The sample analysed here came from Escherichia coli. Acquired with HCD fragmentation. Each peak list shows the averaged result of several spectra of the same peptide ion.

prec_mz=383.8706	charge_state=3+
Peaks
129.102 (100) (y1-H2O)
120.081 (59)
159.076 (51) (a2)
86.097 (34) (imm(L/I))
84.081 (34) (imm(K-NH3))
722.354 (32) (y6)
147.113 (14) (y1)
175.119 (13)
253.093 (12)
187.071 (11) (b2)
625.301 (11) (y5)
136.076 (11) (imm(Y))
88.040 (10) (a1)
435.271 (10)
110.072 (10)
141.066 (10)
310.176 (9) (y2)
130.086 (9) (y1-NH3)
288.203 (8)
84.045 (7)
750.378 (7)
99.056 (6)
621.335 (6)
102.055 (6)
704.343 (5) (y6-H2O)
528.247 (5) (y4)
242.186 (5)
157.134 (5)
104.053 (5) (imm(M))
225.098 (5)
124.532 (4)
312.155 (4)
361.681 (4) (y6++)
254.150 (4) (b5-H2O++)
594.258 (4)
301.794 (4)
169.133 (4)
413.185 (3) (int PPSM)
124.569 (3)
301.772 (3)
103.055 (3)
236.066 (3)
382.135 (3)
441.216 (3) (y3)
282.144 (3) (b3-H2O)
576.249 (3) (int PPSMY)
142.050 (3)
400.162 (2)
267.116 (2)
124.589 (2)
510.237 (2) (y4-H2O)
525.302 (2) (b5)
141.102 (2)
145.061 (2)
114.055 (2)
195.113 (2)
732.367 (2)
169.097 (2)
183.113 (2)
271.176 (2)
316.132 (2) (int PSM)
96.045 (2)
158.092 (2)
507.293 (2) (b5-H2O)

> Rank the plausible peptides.
DALKPPSMYK - 0.99